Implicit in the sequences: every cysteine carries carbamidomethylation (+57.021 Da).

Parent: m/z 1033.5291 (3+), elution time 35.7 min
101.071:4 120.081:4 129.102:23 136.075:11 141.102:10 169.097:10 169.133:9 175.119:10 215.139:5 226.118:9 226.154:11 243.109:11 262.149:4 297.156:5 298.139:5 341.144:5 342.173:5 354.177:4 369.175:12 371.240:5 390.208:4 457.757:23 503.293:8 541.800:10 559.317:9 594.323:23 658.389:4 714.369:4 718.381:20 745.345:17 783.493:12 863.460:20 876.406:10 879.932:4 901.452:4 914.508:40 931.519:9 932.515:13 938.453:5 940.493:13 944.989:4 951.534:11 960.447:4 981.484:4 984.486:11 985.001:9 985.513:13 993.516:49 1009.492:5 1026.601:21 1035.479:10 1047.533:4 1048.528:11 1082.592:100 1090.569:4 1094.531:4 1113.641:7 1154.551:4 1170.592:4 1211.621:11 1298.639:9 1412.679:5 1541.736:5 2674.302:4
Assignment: PKPAEAPTAPSPAQTLENSEPAPVSQLQSR - 0.90
Modifications: none
Calculated mass: 3097.5680 Da
Intensity explained: 51%
Bonds covered: 13 of 29
Organism: Homo sapiens
Measured neutral mass: 3097.565 Da
Residues whose order the peaks leave open: P1-K2, P3-A6, P7-A9, P10-S11, P12-L16, E17-S19, P21-A22, P23-V24, S25-Q26
Explained peaks: 101.071 Imm-Q, 141.102 internal PA-CO, 169.097 internal PA, 175.119 y1, 215.139 internal TL, 226.154 b2, 262.149 y2, 297.156 internal PAQ, 298.139 internal PAE, 369.175 internal PAEA, 390.208 y3, 457.757 y8^2, 503.293 y4, 541.800 y10^2, 594.323 b6, 714.369 b15-NH3^2, 718.381 y6, 863.460 b9, 914.508 y8, 1047.533 b11, 1048.528 b21-H2O^2, 1082.592 y10, 1211.621 y11, 1298.639 b26^2, 1541.736 y14

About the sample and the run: Species: Homo sapiens. Conditions of this sample: run type: fraction series; strain: MHCC97H; material: cells; health: hepatocellular carcinoma; method: Q Exactive, data-dependent LC-MS/MS. Fragmentation was done with HCD.